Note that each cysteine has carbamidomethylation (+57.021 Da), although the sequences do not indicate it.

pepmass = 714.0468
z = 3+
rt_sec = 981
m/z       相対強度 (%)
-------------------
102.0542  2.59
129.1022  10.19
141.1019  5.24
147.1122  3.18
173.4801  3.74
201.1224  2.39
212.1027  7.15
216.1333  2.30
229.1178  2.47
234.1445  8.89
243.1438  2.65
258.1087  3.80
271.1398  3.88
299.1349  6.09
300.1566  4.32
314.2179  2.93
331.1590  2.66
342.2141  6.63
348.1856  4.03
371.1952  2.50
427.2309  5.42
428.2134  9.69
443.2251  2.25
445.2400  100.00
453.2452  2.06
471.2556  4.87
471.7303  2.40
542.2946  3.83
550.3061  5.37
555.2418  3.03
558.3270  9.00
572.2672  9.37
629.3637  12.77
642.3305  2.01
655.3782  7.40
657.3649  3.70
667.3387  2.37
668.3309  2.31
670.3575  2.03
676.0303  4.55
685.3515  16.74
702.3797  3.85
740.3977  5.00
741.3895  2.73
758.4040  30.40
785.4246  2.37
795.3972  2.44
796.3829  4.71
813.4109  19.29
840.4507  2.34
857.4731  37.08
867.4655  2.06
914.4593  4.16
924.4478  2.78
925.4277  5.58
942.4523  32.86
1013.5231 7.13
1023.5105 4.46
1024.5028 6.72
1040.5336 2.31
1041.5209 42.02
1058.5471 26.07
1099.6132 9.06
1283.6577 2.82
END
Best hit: KGEQELQEVK(gg)VEAIPNSK (prob. 99%)
Modified residues: a diglycine remnant of ubiquitin on K10 | Chemical formula: C91H154N26O33 | Theoretical neutral mass: 2139.1172 Da | Backbone bonds with an ion: 14 of 17 | Protein match: Neutral amino acid transporter A (Slc1a4, O35874)
Assignments:
102.0542	immonium E
129.1022	y1-H2O
147.1122	y1
201.1224	internal EV-CO
212.1027	internal PN
216.1333	y2-H2O
229.1178	internal EV
234.1445	y2
258.1087	internal EQ
299.1349	internal PNS
300.1566	internal VEA
314.2179	internal VK(gg)-CO
331.1590	y3-NH3
342.2141	internal VK(gg)
348.1856	y3
371.1952	y7-NH3 2+
427.2309	y4-H2O
428.2134	y4-NH3
443.2251	b4
445.2400	y4
453.2452	internal EVK(gg)-H2O
471.2556	internal EVK(gg)
471.7303	b8 2+
542.2946	internal K(gg)VEA
550.3061	y9 2+
555.2418	b5-NH3
558.3270	y5
572.2672	b5
629.3637	y6
642.3305	b10 2+
667.3387	b6-H2O
668.3309	b6-NH3
685.3515	b6
740.3977	y7-H2O
758.4040	y7
795.3972	b7-H2O
796.3829	b7-NH3
813.4109	b7
840.4507	y8-NH3
857.4731	y8
914.4593	a8
924.4478	b8-H2O
925.4277	b8-NH3
942.4523	b8
1013.5231	a9
1023.5105	b9-H2O
1024.5028	b9-NH3
1041.5209	b9
1099.6132	y9
1283.6577	b10

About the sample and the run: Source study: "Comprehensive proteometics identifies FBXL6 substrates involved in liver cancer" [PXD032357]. In terms of species, the sample is from Mus musculus. Recorded for this sample: material: liver tissue; health: hepatocellular carcinoma. Enzymatic digestion was performed using trypsin. Precursors were fragmented using HCD; instrument: Orbitrap Fusion.